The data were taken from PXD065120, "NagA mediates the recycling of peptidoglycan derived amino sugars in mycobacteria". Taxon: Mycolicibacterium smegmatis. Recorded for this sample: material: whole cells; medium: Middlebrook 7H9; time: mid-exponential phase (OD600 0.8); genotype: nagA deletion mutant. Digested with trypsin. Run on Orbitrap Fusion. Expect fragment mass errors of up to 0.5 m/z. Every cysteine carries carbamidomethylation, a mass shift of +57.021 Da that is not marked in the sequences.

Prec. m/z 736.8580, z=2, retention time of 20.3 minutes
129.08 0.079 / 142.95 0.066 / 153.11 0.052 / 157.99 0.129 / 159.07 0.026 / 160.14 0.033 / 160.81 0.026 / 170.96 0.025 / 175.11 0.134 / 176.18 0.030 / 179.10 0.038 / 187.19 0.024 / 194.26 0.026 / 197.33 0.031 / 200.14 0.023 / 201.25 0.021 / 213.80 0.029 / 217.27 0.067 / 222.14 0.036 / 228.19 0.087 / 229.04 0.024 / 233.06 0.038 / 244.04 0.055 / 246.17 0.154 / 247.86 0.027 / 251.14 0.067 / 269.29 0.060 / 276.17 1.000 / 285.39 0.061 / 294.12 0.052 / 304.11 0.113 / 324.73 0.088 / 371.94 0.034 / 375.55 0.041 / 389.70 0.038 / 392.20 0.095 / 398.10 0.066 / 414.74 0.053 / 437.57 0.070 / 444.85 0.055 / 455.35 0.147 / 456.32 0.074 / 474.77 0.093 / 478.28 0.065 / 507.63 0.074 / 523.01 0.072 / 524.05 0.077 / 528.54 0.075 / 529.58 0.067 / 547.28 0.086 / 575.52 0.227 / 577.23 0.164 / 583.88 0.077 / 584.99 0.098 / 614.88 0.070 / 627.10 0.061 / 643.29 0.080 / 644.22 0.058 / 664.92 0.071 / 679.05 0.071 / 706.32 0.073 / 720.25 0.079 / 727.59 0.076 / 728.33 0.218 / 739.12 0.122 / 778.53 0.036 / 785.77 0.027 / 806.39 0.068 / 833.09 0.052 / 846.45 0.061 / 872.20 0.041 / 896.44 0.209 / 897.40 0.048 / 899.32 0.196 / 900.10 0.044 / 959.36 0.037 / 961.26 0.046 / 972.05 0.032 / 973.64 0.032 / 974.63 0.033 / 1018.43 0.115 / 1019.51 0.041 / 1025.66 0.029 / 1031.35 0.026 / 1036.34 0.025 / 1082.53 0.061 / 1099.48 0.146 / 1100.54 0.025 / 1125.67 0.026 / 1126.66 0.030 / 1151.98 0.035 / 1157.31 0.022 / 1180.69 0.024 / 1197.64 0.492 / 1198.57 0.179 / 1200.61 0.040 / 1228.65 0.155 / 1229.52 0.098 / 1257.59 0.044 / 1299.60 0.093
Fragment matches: y1-17 = 157.99, y1 = 175.11, y2 = 276.17, b5 = 455.35, y5 = 577.23, b10 = 896.44, b10 13C = 897.40, y10 = 1018.43, y10 13C = 1019.51, b12 = 1082.53, b13 = 1197.64, b13 13C = 1198.57
Top hit: SGPGRPAGTDSVDTR
Probability: 0.90
Modified residues: none
Calculated monoisotopic mass: 1471.7015 Da
Intensity explained: 33%
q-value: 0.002
Source protein: Transcriptional regulatory protein (Possibly TetR-family) (MSMEI_1528, I7G4A8)
Residues: 9-23
Neutral mass: 1471.701 Da
Residues whose order the peaks leave open: S1-R5, P6-D10, S11-V12